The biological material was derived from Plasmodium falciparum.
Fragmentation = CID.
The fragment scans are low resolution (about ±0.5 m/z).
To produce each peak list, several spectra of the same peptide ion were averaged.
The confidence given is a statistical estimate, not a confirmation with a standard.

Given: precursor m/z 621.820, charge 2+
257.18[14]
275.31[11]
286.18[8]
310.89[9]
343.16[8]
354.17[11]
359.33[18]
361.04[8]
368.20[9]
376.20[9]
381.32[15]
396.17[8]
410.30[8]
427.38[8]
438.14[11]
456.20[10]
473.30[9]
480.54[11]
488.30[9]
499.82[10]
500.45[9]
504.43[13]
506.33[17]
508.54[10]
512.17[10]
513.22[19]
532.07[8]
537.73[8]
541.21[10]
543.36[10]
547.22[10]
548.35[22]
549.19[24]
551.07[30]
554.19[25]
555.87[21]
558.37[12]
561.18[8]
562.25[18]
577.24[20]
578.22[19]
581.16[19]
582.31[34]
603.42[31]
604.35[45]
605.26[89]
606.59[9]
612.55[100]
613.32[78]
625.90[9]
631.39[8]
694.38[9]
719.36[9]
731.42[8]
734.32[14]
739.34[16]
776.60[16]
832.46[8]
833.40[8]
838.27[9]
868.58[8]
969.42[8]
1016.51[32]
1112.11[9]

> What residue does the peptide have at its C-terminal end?
Residue: lysine (K).

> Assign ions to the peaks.
275.31 -> y(2) | 504.43 -> y(4) | 473.30 -> y(8) 2+ | 1016.51 -> y(9) | 513.22 -> b(5) | 739.34 -> b(7) | 257.18 -> y(2)-H2O | 612.55 -> parent-H2O 2+

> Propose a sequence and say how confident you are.
#1 E[Glu->pyro-Glu]DATNLLNDKK [98%]

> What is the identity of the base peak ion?
m/z 612.55 is due to parent-H2O 2+, that is, the whole peptide after loss of water.

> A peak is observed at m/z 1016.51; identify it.
Identity of m/z 1016.51: y(9) - the last 9 residues (ATNLLNDKK), charge 1+.

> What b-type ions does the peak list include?
b5 and b7.

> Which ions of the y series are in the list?
y2, y4, y8 and y9.